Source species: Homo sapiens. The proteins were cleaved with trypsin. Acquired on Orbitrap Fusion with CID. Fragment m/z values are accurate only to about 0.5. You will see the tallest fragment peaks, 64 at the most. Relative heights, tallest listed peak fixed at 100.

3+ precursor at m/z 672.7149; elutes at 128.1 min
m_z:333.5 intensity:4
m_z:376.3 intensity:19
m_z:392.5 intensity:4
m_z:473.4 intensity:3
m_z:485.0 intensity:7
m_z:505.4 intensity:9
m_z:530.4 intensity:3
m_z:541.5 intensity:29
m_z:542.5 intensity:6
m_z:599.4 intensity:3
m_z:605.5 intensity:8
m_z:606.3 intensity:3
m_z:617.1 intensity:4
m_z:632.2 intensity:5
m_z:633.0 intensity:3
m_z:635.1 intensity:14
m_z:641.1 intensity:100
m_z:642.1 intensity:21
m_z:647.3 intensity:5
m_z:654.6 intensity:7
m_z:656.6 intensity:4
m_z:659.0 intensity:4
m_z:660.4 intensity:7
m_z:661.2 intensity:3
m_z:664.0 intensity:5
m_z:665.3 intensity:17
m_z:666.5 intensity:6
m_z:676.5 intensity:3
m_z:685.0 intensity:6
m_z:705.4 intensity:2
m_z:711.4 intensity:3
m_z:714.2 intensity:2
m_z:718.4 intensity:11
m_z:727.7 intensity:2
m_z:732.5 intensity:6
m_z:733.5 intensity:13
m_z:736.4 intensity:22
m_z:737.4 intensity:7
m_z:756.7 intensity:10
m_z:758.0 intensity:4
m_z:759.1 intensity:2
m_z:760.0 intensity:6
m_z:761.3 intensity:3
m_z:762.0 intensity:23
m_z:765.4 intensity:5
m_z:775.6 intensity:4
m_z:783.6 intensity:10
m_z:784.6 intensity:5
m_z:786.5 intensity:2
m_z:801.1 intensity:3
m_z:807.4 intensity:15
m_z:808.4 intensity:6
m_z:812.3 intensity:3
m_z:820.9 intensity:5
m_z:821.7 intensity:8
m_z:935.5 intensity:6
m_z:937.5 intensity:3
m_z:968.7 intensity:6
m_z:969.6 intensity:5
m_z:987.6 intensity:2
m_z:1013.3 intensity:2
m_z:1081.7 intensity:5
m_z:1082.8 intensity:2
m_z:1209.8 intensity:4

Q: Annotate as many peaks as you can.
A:
y1: 376.3
y2: 505.4
b8(2+): 541.5
b3: 599.4
b9(2+): 605.5
b10(2+): 641.1
y3: 665.3
y3 M+1: 666.5
b11(2+): 676.5
y4-H2O: 718.4
y4: 736.4
y4 M+1: 737.4
b12(2+): 756.7
b5: 783.6
b5 M+1: 784.6
y5: 807.4
y5 M+1: 808.4
y6: 935.5
b7: 968.7
b7 M+1: 969.6
b8: 1081.7
b8 M+1: 1082.8
b9: 1209.8

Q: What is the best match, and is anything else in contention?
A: [TMT6plex]-LQQALGQLQAAC[Carbamidomethyl]EK[TMT6plex]
Reliability: firm, 99%